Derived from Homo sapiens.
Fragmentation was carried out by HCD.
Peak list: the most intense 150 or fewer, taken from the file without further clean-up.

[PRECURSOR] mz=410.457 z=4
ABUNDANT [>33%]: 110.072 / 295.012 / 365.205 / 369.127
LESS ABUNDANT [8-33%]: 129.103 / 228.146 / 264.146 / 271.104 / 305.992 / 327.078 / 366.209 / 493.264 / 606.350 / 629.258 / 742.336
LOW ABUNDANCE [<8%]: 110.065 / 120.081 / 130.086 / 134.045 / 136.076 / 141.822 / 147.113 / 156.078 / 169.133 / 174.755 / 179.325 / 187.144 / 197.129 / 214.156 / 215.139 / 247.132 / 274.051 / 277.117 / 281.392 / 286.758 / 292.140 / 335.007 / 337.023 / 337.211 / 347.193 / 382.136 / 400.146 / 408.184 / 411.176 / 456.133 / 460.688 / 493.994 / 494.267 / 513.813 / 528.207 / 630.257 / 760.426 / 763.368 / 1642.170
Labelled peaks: 134.05 y1 +D, 271.10 y2 +H, 400.15 y3 +E, 528.21 y4 +Q, 629.26 y5 +T, 742.34 y6 +L, 228.15 b2 +RA, 365.21 b3 +H, 493.26 b4 +Q, 247.13 b4^2+, 606.35 b5 +L, 760.43 b7 +PG, 382.14 y3-H2O, 347.19 b3-H2O, 337.21 a3, 187.14 LT-CO internal, 197.13 LT-H2O internal, 215.14 LT internal, 292.14 PGH internal, 110.07 Imm-H, 366.21 b3 13C, 494.27 b4 13C, 630.26 y5 13C
Best match: RAHQLPGHLTQEHD (99%)
Modified residues: none
Formula: C69H107N25O22
Intensity explained: 57%
Protein's organism: Homo sapiens
Neutral mass: 1637.799 Da
Residues whose order the peaks leave open: R1-A2, P6-G7